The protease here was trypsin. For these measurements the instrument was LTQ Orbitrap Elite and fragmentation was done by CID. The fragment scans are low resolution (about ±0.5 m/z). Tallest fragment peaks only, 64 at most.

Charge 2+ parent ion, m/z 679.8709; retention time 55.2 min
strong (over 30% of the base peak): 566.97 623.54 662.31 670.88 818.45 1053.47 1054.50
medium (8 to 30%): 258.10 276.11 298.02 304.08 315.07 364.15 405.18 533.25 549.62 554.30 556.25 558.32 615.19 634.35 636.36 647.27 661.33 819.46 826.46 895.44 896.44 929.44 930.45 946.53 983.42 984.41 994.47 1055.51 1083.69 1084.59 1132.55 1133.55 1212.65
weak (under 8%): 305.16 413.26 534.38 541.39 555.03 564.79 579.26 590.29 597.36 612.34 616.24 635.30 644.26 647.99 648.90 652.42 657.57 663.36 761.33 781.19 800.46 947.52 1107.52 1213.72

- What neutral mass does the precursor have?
  1357.727 Da, the result of (m/z minus 1.00728) times 2.

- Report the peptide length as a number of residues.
  It has 11 residues.

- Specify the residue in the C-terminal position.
  Lysine [K].

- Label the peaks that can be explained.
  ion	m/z
y2	276.11
y3	405.18
y4	533.25
y5	662.31
y6	761.33
y7	818.45
y8	946.53
y9	1132.55
y9++	566.97
y10++	623.54
b3	413.26
b4	541.39
b7	826.46
b9	1083.69
b10	1212.65
y2-H2O	258.10
y5-H2O	644.26
y7-H2O	800.46
y8-NH3	929.44
parent-H2O++	670.88
y4 isotope	534.38
y5 isotope	663.36
y7 isotope	819.46
y8-NH3 isotope	930.45
y8 isotope	947.52
b9 isotope	1084.59
y9 isotope	1133.55
b10 isotope	1213.72

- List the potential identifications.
  ILWQGVEKEEK
Assignment confidence: 99%

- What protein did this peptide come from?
  RNA 2',3'-cyclic phosphodiesterase (HNR31_000613, A0A7W0BWU4), residues 92 to 102.